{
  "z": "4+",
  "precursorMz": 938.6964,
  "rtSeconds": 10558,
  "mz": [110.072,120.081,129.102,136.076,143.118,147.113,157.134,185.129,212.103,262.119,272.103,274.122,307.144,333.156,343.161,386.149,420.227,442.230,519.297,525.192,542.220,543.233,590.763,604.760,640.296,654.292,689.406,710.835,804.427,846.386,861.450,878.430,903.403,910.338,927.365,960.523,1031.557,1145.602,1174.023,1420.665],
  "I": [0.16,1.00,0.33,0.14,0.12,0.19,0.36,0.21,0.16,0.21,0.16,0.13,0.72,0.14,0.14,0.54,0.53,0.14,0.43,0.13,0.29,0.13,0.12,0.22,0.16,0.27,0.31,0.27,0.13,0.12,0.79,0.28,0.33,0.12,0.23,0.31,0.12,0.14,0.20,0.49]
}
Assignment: (+43.01)-ALENDPDC(+57.02)RHVIPMNPNTNDLFNAVGDGIVLC(+57.02)K
Probability correct: 90%
Modified residues: carbamylation on the N-terminus, carbamidomethylation on C8 and carbamidomethylation on C32
Calculated monoisotopic mass: 3750.7553 Da
Mass error: +0.3 ppm
Organism: Homo sapiens
Fragment assignments:
110.072 H immonium
120.081 F immonium
129.102 y1-H2O
147.113 y1
212.103 int. NP
262.119 int. FN
274.122 int. LC(+57.02)
307.144 y2
333.156 int. FNA
343.161 int. NDL
420.227 y3
519.297 y4
542.220 int. PNTND
689.406 y6
804.427 y7
846.386 b14++
861.450 y8
903.403 b15++
960.523 y9
1031.557 y10
1145.602 y11
1174.023 b20++

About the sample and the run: The sample is from Homo sapiens. Sample details: material: peripheral blood mononuclear cells; treatment: inflammatory stimulation; extract: cytoplasmic protein fraction; method: Q Exactive, shotgun LC-MS/MS. Protease for the digest: trypsin. Fragmentation was carried out by HCD.